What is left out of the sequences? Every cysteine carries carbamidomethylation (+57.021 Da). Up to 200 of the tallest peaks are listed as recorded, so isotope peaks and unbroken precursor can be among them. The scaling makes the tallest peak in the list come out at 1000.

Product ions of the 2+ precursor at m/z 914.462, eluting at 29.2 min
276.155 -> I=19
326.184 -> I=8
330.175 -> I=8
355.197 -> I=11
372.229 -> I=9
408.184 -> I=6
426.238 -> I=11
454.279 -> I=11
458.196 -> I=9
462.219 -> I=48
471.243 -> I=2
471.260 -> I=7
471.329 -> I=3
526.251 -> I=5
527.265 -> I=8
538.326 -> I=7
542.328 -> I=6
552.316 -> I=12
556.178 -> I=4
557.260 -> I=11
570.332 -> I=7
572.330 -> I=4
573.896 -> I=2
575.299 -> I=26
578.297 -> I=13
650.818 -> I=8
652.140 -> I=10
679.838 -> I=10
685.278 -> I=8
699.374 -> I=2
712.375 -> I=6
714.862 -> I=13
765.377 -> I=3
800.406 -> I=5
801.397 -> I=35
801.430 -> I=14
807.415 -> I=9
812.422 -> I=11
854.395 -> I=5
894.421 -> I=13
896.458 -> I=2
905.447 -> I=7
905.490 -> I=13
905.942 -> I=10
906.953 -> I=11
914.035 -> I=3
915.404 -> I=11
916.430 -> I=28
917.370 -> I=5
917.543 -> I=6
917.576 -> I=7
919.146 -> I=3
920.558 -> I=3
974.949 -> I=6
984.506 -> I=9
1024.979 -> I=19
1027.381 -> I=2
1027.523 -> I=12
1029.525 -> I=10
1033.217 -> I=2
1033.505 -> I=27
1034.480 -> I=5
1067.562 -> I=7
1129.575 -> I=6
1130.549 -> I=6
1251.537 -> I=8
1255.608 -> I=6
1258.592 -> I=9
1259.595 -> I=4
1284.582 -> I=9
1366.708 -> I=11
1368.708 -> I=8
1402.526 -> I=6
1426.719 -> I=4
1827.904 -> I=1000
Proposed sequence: GSALAAVEGRDPQ(+0.98)IGEEK
Assignment confidence: 85%
Competing matches: none found
Modified residues: deamidation on Q13
Calculated monoisotopic mass: 1826.9010 Da
Intensity explained: 74%
Protein: Elongation factor Tu (tufA, Q99QM0)
Location: 173-190
Ion assignments: y2 = 276.155 | y4 = 462.219 | b6 = 471.260 | a7 = 542.328 | b7-H2O = 552.316 | b7 = 570.332 | y5 = 575.299 | b8 = 699.374 | b15++ = 712.375 | y13++ = 714.862 | y7 = 801.397 | precursor-H2O++ = 905.447 | precursor-NH3++ = 905.942 | y8 = 916.430 | b11 = 1027.523 | y11 = 1258.592 | y11 isotope = 1259.595 | b14 = 1366.708 | precursor = 1827.904

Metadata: The material is from Caulobacter vibrioides NA1000. Conditions of this sample: strain: NA1000; material: whole cells. The digestion used trypsin. Instrument used: timsTOF Pro.